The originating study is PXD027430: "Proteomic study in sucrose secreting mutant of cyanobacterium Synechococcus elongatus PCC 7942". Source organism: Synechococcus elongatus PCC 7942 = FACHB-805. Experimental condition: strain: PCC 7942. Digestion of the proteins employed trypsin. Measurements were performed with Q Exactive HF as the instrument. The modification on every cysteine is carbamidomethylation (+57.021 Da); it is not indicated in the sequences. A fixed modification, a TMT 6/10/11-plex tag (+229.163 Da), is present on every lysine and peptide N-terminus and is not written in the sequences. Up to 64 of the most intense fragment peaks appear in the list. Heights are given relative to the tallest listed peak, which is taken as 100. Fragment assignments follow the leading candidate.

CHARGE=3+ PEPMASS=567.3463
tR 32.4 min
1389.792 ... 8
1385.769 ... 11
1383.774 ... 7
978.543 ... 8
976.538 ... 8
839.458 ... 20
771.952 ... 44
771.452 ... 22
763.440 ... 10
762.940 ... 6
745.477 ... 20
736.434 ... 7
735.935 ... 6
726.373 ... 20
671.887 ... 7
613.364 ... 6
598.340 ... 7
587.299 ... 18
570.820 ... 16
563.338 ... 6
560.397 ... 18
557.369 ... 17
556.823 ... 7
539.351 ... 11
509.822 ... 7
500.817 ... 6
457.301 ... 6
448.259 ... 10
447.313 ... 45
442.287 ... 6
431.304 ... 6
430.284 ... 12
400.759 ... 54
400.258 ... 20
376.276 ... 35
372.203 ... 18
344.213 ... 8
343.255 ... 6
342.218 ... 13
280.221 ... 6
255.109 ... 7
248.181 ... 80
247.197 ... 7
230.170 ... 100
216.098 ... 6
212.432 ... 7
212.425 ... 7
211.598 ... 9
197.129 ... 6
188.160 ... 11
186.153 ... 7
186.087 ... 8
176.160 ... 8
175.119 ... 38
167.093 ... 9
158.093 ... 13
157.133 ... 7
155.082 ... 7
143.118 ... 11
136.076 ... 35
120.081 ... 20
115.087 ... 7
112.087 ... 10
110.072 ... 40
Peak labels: 376.276: y1 +K, 447.313: y2 +A, 560.397: y3 +I, 745.477: y5 +GQ, 557.369: y8++ +RLV, 344.213: b1 +N, 587.299: b3 +QD, 372.203: b4++ +R, 570.820: b8++, 430.284: y2-NH3, 726.373: b4-NH3, 839.458: b5-NH3, 112.087: Imm-R-NH3, 230.170: tag ion
Rank 1: NQDRLVGQIAK
Conf.: 99%
Other candidates: none found
PTMs: only the fixed ones
Cleavages seen: 7 of 10